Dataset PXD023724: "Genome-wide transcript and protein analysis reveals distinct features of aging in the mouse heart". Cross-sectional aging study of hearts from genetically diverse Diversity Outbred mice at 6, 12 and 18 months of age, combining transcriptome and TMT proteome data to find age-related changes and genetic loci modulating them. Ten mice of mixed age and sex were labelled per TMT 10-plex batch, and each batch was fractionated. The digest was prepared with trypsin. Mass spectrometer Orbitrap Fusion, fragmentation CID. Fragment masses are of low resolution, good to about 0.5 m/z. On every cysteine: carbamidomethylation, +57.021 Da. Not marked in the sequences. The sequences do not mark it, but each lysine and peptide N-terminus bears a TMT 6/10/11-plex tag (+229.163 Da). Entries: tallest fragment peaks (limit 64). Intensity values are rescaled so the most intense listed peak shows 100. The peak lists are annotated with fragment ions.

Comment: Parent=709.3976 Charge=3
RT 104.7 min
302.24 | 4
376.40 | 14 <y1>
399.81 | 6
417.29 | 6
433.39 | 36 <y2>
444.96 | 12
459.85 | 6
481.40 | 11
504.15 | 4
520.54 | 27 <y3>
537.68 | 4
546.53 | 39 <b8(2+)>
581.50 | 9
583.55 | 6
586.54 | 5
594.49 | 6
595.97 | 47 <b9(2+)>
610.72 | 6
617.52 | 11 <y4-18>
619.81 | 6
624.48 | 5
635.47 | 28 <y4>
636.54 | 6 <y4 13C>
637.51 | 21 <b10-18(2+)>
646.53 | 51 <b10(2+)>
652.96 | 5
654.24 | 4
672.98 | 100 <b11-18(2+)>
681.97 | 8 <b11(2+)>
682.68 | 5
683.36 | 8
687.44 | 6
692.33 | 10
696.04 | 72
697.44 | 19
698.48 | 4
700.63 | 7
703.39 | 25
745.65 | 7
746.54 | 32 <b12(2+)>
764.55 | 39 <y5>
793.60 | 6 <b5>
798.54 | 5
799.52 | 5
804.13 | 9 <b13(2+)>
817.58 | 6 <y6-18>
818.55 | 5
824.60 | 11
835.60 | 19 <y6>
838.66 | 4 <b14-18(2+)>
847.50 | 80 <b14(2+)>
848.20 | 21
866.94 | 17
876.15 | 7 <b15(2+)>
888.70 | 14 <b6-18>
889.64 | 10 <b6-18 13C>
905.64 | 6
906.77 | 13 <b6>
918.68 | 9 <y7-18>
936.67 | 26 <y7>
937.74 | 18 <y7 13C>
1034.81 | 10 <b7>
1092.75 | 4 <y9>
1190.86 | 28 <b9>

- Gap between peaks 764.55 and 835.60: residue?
  The spacing of 71.05 matches alanine (A), whose residue mass is 71.04.

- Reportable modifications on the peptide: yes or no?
  No modification to report.

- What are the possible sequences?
  1) YVSLTIQGVTAEDSGK	near certain, 99%

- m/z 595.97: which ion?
  For m/z 595.97, the assignment is b9(2+): the first 9 residues (YVSLTIQGV), charge 2+.

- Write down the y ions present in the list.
  y1, y2, y3, y4, y5, y6, y7 and y9.

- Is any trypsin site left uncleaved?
  No site was missed.